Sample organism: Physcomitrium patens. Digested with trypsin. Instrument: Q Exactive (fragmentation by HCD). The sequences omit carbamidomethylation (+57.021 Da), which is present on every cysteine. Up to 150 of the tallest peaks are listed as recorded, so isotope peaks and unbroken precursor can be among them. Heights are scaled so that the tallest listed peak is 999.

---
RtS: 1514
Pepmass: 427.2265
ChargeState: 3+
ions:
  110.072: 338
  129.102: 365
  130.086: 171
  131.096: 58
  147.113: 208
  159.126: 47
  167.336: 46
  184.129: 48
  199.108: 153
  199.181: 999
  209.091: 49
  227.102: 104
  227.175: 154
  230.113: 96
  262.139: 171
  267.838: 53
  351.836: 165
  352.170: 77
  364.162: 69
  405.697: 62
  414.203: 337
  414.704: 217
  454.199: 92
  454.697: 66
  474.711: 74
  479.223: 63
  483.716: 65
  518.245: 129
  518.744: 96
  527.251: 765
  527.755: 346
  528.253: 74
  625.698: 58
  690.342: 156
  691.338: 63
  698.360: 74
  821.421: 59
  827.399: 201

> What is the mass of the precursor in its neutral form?
Take the m/z, subtract 1.00728, multiply what remains by 3, and you get 1278.658 Da.

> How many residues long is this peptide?
11 residues long.

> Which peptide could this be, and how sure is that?
LLPEHGNEKDK
Probability correct: 0.99

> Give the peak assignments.
110.072 → Imm-H
129.102 → y1-H2O
130.086 → y1-NH3
147.113 → y1
199.108 → int. PE-CO
199.181 → a2
209.091 → int. PE-H2O
227.102 → int. PE
227.175 → b2
262.139 → y2
351.836 → y9+++
352.170 → y9+++ 13C
364.162 → int. PEH
414.203 → y7++
414.704 → y7++ 13C
518.245 → y9-H2O++
518.744 → y9-H2O++ 13C
527.251 → y9++
527.755 → y9++ 13C
528.253 → y9++ 13C2
690.342 → y6
827.399 → y7